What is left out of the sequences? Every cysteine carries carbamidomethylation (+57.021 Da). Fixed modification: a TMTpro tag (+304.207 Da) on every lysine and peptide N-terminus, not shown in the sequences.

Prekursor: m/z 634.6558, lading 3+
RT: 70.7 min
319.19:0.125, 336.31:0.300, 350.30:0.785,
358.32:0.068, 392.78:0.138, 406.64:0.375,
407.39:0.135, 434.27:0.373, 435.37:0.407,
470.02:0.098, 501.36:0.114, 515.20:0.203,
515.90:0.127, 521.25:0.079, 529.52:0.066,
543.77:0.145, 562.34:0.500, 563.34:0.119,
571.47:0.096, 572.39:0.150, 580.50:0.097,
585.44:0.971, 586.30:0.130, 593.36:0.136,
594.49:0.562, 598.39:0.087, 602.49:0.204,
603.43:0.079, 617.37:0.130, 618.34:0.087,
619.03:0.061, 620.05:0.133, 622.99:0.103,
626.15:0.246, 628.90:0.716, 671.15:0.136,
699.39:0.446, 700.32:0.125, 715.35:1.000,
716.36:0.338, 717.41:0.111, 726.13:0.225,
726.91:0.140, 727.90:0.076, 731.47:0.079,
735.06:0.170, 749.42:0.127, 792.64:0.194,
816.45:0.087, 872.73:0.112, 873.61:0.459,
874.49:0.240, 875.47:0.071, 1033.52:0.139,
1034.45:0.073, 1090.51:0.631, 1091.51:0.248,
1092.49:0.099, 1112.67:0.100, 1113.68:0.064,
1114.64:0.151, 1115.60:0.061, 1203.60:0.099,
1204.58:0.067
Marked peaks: 319.19 is y3 +GSR; 618.34 is y6 +GLE; 715.35 is y7 +P; 358.32 is y7++; 816.45 is y8 +T; 873.61 is y9 +G; 1033.52 is y10 +C; 1090.51 is y11 +G; 1203.60 is y12 +L; 602.49 is y12++; 735.06 is y14++ +QH; 434.27 is b1 +E; 562.34 is b2 +Q; 699.39 is b3 +H; 350.30 is b3++; 406.64 is b4++ +L; 435.37 is b5++ +G; 515.20 is b6++ +C; 543.77 is b7++ +G; 594.49 is b8++ +T; 792.64 is b12++; 593.36 is y12-H2O++; 585.44 is b8-H2O++; 671.15 is y13++ or b10++; 628.90 is precursor-H2O+++; 563.34 is b2 iso1; 700.32 is b3 iso1; 716.36 is y7 iso1; 874.49 is y9 iso1; 1034.45 is y10 iso1; 1091.51 is y11 iso1; 1204.58 is y12 iso1
Top hit: EQHLGCGTPGLEGSR
Probability correct: 0.99
Monoisotopic mass: 1900.9386 Da
Bond coverage: 10 of 14
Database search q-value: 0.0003
Order not shown by the fragments: G10-E12, G13-R15

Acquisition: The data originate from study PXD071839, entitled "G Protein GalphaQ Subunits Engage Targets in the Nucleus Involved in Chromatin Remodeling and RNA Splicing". The sample was sourced from Homo sapiens. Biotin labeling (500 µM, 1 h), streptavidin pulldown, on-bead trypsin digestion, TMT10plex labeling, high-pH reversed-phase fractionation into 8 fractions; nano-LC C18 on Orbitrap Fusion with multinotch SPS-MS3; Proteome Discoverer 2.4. The sample: strain: HEK293A; material: cells; extract: streptavidin pulldown of biotinylated proteins; multiplexed conditions: Galphaq(Q209L)-TurboID, Galphaq(wild type)-TurboID, TurboID-CaaX control. The protease used was trypsin. Instrument: Orbitrap Fusion; fragmentation: CID. Low-resolution MS/MS; allow 0.5 m/z on fragment masses.